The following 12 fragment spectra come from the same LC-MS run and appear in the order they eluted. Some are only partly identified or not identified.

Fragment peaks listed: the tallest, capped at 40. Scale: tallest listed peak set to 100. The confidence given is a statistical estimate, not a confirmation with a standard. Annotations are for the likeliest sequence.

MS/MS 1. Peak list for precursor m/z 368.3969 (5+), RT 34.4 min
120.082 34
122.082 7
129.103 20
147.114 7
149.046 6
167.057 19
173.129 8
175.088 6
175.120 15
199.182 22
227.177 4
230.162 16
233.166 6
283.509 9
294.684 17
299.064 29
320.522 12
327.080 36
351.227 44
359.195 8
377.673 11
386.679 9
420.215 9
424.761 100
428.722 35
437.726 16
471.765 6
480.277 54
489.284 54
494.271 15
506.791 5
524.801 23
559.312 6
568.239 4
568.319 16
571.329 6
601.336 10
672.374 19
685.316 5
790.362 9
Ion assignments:
175.120	y1
230.162	y3²⁺
294.684	y4²⁺
351.227	y5²⁺
424.761	y6²⁺
283.509	y6³⁺
489.284	y7²⁺
524.801	y8²⁺
568.319	y9²⁺
790.362	b8
571.329	y4-NH3
480.277	y7-H2O²⁺
559.312	y9-H2O²⁺
685.316	b7-H2O
386.679	b8-H2O²⁺
129.103	a2
120.082	immonium F
Rank 1: VGKEDSSSAEFLEKRR - near certain
Elemental formula: C77H128N24O28
Cleavages seen: 8 of 15
Protein match: Sorting nexin-1 (SNX1, Q13596)
Neutral mass: 1836.948 Da
Residues whose order the peaks leave open: V1-S7, K14-R15

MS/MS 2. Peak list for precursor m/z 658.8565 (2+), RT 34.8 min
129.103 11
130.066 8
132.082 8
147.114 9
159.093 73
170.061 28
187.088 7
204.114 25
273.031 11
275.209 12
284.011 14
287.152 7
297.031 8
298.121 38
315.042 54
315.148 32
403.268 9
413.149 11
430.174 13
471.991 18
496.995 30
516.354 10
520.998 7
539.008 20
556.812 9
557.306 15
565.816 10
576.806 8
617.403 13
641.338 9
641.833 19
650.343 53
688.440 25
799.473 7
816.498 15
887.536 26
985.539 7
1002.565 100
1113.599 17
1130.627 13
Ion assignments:
147.114	y1
275.209	y2
403.268	y3
516.354	y4
617.403	y5
688.440	y6
816.498	y7
887.536	y8
1002.565	y9
1130.627	y10
565.816	y10²⁺
315.148	b2
430.174	b3
129.103	y1-H2O
799.473	y7-NH3
985.539	y9-NH3
1113.599	y10-NH3
556.812	y10-H2O²⁺
557.306	y10-NH3²⁺
298.121	b2-NH3
413.149	b3-NH3
287.152	a2
650.343	prec-NH3²⁺
159.093	immonium W
Rank 1: WQDAQATLQKK - near certain
Elemental formula: C58H93N17O18
Cleavages seen: 10 of 10
Protein match: Sorting nexin-1 (SNX1, Q13596)
Neutral mass: 1315.698 Da
Residues whose order the peaks leave open: none

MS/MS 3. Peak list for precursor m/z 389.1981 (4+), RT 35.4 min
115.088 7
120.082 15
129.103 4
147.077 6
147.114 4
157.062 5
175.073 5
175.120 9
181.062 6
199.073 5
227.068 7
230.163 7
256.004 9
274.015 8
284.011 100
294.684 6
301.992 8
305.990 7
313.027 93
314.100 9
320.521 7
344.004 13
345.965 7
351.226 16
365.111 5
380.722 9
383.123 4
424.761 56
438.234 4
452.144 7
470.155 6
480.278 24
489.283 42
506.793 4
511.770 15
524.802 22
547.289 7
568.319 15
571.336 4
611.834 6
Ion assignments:
175.120	y1
230.163	y3²⁺
294.684	y4²⁺
351.226	y5²⁺
424.761	y6²⁺
489.283	y7²⁺
524.802	y8²⁺
568.319	y9²⁺
611.834	y10²⁺
571.336	y4-NH3
480.278	y7-H2O²⁺
227.068	b2-H2O
314.100	b3-H2O
147.077	int SS-CO
157.062	int SS-H2O
175.073	int SS
120.082	immonium F
Rank 1: EDSSSAEFLEKRR - near certain
Elemental formula: C64H104N20O25
Cleavages seen: 9 of 12
Protein match: Sorting nexin-1 (SNX1, Q13596)
Neutral mass: 1552.763 Da
Residues whose order the peaks leave open: E1-S3, K11-R12

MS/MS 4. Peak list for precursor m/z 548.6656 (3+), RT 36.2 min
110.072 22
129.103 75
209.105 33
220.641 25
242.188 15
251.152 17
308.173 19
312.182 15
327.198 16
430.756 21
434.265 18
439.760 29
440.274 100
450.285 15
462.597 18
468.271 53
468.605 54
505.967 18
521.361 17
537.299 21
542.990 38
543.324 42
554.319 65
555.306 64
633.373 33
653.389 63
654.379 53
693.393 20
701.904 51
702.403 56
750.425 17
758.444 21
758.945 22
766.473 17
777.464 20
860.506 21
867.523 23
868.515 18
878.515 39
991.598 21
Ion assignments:
440.274	y3
220.641	y3²⁺
554.319	y4
653.389	y5
327.198	y5²⁺
766.473	y6
867.523	y7
434.265	y7²⁺
633.373	y11²⁺
701.904	y12²⁺
468.271	y12³⁺
758.444	y13²⁺
505.967	y13³⁺
242.188	b2
450.285	b4
777.464	b7
878.515	b8
439.760	b8²⁺
991.598	b9
129.103	y1-H2O
693.393	y12-NH3²⁺
860.506	b8-H2O
430.756	b8-H2O²⁺
542.990	prec-NH3³⁺
209.105	int HA
251.152	int LH
308.173	int HAV
110.072	immonium H
468.605	y12³⁺ M+1
543.324	prec-NH3³⁺ M+1
702.403	y12²⁺ M+1
758.945	y13²⁺ M+1
Rank 1: KLHAVVETLVNHRK - near certain
Elemental formula: C73H126N24O19
Cleavages seen: 9 of 13
Protein match: Sorting nexin-1 (SNX1, Q13596)
Neutral mass: 1642.975 Da
Residues whose order the peaks leave open: V5-E7, H12-K14

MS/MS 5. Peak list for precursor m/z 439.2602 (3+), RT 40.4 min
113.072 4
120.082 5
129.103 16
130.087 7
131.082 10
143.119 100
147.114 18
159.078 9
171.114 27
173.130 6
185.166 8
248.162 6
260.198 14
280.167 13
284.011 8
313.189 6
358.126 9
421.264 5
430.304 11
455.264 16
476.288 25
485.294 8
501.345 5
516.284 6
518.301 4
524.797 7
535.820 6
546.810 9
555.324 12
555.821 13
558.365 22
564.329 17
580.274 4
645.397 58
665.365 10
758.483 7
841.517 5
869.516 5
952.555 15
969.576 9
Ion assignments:
147.114	y1
260.198	y2
430.304	y4
501.345	y5
558.365	y6
645.397	y7
758.483	y8
171.114	b2
129.103	y1-H2O
130.087	y1-NH3
841.517	y9-H2O
421.264	y9-H2O²⁺
969.576	y10-H2O
485.294	y10-H2O²⁺
535.820	y11-H2O²⁺
564.329	y12-H2O²⁺
143.119	a2
131.082	int GT-CO
159.078	int GT
Rank 1: AVGTQTLSGAGLLK - near certain
Elemental formula: C57H102N16O19
Cleavages seen: 8 of 13
Protein match: Sorting nexin-1 (SNX1, Q13596)
Neutral mass: 1314.759 Da
Residues whose order the peaks leave open: A1-V2, G3-T6, G11-L12

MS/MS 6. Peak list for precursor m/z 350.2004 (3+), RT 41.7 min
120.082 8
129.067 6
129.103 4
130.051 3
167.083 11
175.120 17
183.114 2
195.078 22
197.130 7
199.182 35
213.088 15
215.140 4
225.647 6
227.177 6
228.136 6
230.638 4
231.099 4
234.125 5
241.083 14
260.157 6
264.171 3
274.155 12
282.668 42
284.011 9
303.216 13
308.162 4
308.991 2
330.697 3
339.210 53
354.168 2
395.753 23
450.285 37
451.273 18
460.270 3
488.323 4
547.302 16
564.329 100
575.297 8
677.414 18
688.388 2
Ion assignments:
175.120	y1
303.216	y2
450.285	y3
225.647	y3²⁺
564.329	y4
282.668	y4²⁺
677.414	y5
339.210	y5²⁺
395.753	y6²⁺
264.171	y6³⁺
460.270	y7²⁺
547.302	y4-NH3
274.155	y4-NH3²⁺
330.697	y5-NH3²⁺
451.273	y7-H2O²⁺
241.083	b2-H2O
354.168	b3-H2O
231.099	a2
199.182	int LI-CO
227.177	int LI
228.136	int IN
120.082	immonium F
Rank 1: EELINFKR - near certain
Elemental formula: C47H77N13O14
Cleavages seen: 7 of 7
Protein match: Sorting nexin-5 (SNX5, Q9Y5X3)
Neutral mass: 1047.579 Da
Residues whose order the peaks leave open: none

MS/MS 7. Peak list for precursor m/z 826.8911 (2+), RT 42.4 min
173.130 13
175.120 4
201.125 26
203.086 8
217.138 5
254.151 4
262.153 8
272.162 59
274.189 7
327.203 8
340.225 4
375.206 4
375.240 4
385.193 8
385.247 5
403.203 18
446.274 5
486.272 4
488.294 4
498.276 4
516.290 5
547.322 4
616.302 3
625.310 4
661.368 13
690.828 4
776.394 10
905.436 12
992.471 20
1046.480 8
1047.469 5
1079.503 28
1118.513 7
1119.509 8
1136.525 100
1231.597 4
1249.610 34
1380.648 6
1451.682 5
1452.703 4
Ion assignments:
175.120	y1
262.153	y2
375.240	y3
446.274	y4
547.322	y5
661.368	y6
776.394	y7
905.436	y8
992.471	y9
1079.503	y10
1136.525	y11
1249.610	y12
625.310	y12²⁺
1380.648	y13
690.828	y13²⁺
1451.682	y14
201.125	b2
272.162	b3
403.203	b4
516.290	b5
1118.513	y11-H2O
1119.509	y11-NH3
1231.597	y12-H2O
616.302	y12-H2O²⁺
254.151	b3-H2O
385.193	b4-H2O
498.276	b5-H2O
173.130	a2
375.206	a4
488.294	a5
203.086	int AM
Rank 1: SLAMLGSSEDNTALSR via the M+1 peak - very likely
Elemental formula: C66H114N20O27S
Cleavages seen: 14 of 15
Protein match: Sorting nexin-1 (SNX1, Q13596)
Neutral mass: 1651.768 Da (M+1 peak)
Residues whose order the peaks leave open: S1-L2

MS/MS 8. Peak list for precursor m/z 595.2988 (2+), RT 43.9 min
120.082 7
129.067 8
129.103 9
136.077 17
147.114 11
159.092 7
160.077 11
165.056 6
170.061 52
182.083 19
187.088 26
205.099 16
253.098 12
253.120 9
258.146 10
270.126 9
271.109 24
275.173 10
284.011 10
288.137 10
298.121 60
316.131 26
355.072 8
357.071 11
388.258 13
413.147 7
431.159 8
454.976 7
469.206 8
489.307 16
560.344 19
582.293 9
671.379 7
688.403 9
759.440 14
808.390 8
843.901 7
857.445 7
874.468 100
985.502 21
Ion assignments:
147.114	y1
275.173	y2
388.258	y3
489.307	y4
560.344	y5
688.403	y6
759.440	y7
874.468	y8
316.131	b2
431.159	b3
129.103	y1-H2O
258.146	y2-NH3
671.379	y6-NH3
857.445	y8-NH3
985.502	y9-H2O
298.121	b2-H2O
413.147	b3-H2O
288.137	a2
159.092	immonium W
Rank 1: WQ[Deamidated]DAQATLQK - near certain
Elemental formula: C52H80N14O18
Cleavages seen: 8 of 9
Protein match: Sorting nexin-1 (SNX1, Q13596)
Neutral mass: 1188.583 Da
Residues whose order the peaks leave open: W1-Q2

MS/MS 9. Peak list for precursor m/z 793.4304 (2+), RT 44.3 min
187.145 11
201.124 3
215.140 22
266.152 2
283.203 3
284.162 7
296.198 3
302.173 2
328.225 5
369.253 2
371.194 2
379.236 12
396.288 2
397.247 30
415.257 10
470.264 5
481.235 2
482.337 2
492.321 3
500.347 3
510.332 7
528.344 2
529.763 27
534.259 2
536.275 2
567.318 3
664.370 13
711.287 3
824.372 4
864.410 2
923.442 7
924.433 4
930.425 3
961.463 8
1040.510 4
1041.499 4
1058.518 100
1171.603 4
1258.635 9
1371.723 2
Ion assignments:
536.275	y5
864.410	y8
961.463	y9
481.235	y9²⁺
1058.518	y10
529.763	y10²⁺
1171.603	y11
1258.635	y12
1371.723	y13
215.140	b2
328.225	b3
415.257	b4
528.344	b5
1040.510	y10-H2O
1041.499	y10-NH3
397.247	b4-H2O
510.332	b5-H2O
187.145	a2
500.347	a5
201.124	int IS
Rank 1: TLISLPPQEATNSSK - near certain
Elemental formula: C68H116N18O25
Cleavages seen: 7 of 14
Protein match: Sorting nexin-1 (SNX1, Q13596)
Neutral mass: 1584.846 Da
Residues whose order the peaks leave open: T1-L2, Q8-A10, T11-K15

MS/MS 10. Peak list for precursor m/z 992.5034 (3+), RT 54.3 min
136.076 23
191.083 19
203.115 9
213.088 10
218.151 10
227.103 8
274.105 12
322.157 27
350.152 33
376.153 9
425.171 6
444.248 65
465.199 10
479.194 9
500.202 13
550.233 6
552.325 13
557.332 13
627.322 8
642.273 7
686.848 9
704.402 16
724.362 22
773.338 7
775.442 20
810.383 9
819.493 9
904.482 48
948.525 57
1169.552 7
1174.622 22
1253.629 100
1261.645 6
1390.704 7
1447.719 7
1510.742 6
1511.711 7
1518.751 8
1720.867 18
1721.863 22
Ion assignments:
218.151	y2
444.248	y4
557.332	y5
704.402	y6
775.442	y7
904.482	y8
1253.629	y10
627.322	y10²⁺
227.103	int PE
322.157	int YW-CO
350.152	int YW
479.194	int YWE
550.233	int YWEA
136.076	immonium Y
Rank 1: [Carbamyl]-YLETLLYSQQQLAKYWEAFLPEAK - very likely
Elemental formula: C141H207N31O40
Cleavages seen: 7 of 23
Protein match: Sorting nexin-1 (SNX1, Q13596)
Neutral mass: 2974.488 Da
Residues whose order the peaks leave open: Y1-K14, Y15-W16, P21-E22, A23-K24

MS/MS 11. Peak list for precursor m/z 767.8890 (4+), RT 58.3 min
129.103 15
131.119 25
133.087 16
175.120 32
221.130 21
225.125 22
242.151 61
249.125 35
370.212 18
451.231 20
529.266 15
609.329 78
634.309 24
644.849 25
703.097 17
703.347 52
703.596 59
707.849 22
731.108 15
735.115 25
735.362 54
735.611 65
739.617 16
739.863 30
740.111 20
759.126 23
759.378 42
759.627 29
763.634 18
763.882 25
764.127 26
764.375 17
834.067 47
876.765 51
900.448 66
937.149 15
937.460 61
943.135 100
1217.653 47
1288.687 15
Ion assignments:
175.120	y1
451.231	y3
529.266	y12³⁺
634.309	y14³⁺
834.067	y19³⁺
876.765	y20³⁺
900.448	y21³⁺
943.135	y22³⁺
739.617	y23⁴⁺
242.151	b2
370.212	b3
609.329	b15³⁺
225.125	b2-NH3
763.634	prec-NH3⁴⁺
739.863	y23⁴⁺ M+1
740.111	y23⁴⁺ M+2
763.882	prec-NH3⁴⁺ M+1
764.127	prec-NH3⁴⁺ M+2
764.375	prec-NH3⁴⁺ M+3
Rank 1: LQQAKDEILEWESRVTQYERDFER - very likely
Elemental formula: C134H206N38O45
Cleavages seen: 10 of 23
Protein match: Sorting nexin-1 (SNX1, Q13596)
Neutral mass: 3067.527 Da
Residues whose order the peaks leave open: D6-E10, W11-E12, S13-V15, T16-D21, F22-E23

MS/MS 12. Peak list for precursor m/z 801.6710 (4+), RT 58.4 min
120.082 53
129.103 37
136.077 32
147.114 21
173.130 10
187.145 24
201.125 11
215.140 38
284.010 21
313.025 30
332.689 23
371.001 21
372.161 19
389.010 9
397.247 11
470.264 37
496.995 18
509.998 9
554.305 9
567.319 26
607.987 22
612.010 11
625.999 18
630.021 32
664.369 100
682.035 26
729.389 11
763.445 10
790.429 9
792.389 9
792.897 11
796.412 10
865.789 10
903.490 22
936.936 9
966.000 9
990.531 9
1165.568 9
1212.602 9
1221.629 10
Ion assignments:
147.114	y1
470.264	y4
567.319	y5
664.369	y6
332.689	y6²⁺
763.445	y7
990.531	y26³⁺
129.103	y1-H2O
1212.602	b21-NH3²⁺
120.082	immonium F
136.077	immonium Y
Rank 1: FSDFLGLYEKLSEKHSQNGFIVPPPPEK - toss-up
Neutral mass: 3202.655 Da

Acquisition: Derived from Homo sapiens. Cleaved with trypsin. Fragmentation: HCD.